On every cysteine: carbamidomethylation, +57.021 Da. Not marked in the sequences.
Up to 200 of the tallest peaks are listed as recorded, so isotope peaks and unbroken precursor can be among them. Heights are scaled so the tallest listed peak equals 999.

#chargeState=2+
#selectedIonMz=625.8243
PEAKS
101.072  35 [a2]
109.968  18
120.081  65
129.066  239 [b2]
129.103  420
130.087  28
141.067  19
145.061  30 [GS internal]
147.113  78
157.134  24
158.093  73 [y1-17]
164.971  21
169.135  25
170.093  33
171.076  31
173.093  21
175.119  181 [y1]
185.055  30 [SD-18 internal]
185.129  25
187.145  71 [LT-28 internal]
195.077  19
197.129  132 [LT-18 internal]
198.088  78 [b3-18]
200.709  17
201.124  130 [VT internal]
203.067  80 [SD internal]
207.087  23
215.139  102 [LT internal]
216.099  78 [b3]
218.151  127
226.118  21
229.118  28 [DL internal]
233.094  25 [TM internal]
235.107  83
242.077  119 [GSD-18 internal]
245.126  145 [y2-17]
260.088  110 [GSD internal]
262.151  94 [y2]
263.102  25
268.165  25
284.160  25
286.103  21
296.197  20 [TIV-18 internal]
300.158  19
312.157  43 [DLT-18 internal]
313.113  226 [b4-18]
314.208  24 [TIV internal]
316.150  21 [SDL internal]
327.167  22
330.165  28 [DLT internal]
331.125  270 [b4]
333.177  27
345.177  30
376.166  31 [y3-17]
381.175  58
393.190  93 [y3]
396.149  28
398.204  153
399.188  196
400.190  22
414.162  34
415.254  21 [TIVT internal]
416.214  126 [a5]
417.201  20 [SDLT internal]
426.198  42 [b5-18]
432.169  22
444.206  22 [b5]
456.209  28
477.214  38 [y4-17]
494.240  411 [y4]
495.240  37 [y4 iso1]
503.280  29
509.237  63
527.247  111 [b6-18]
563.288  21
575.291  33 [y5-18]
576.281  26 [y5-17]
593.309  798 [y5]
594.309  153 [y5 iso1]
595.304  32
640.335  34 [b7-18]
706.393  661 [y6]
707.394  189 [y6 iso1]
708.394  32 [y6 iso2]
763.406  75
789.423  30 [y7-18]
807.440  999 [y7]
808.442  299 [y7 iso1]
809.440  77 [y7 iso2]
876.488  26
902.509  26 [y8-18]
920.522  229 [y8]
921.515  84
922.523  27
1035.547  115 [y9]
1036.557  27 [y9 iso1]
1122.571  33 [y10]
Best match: AGSDLTIVTMSR, firm
Precursor mass error: +0.3 ppm
Share of listed intensity explained: 76%
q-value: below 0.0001
Measured neutral mass: 1249.634 Da

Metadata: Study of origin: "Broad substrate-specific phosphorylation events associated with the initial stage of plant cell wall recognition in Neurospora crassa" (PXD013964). Sample species: Neurospora crassa. Sample conditions: strain: FGSC 2489; genotype: wild type; medium: Vogel's salts, pre-grown on 2% sucrose; treatment: D-galacturonic acid + L-rhamnose; dose: 1 mM each; time: 2 minute. Proteolysis: trypsin. Instrument for these spectra: Q Exactive.